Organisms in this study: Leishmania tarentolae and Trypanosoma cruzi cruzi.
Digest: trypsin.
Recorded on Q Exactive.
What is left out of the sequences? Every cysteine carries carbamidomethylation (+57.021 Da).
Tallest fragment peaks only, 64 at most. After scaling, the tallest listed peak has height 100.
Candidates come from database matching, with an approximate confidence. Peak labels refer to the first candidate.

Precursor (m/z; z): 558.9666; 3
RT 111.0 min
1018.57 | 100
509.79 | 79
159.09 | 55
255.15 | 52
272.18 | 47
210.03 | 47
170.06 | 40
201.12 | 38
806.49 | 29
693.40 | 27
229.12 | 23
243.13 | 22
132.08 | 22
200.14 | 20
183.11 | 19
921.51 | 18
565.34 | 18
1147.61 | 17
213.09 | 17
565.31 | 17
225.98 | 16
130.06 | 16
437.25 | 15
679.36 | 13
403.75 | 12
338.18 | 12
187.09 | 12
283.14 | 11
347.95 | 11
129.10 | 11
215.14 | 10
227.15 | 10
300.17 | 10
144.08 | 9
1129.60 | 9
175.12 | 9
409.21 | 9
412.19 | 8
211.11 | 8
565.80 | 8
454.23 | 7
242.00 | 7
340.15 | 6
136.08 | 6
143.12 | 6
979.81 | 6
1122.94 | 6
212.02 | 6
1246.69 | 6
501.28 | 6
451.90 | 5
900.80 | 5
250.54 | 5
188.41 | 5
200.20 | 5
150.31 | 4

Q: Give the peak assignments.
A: 175.12 (y_1 +R); 338.18 (y_2 +Y); 437.25 (y_3 +V); 565.34 (y_4 +K); 693.40 (y_5 +Q); 806.49 (y_6 +I); 403.75 (y_6(2+)); 921.51 (y_7 +D); 1018.57 (y_8 +P); 509.79 (y_8(2+)); 1147.61 (y_9 +E); 1246.69 (y_10 +V); 300.17 (b_2 +WL); 501.28 (y_8-NH3(2+)); 1129.60 (y_9-H2O); 565.31 (y_9-H2O(2+)); 565.80 (y_9-NH3(2+)); 679.36 (y_11-H2O(2+)); 272.18 (a_2); 201.12 (internal-EV-CO); 211.11 (internal-EV-H2O); 213.09 (internal-PD); 215.14 (internal-LE-CO); 229.12 (internal-EV); 243.13 (internal-LE); 454.23 (internal-PDIQ); 136.08 (immonium Y); 159.09 (immonium W)

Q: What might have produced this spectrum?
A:
#1 WLEVEPDIQKVYR [0.99]

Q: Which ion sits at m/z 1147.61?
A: m/z 1147.61, ion y_9, the last 9 residues (EPDIQKVYR), charge 1+.

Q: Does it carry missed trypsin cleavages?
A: The chain stayed uncut after K10, which makes 1.

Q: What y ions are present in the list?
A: y1, y2, y3, y4, y5, y6, y7, y8, y9 and y10.

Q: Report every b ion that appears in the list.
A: b2.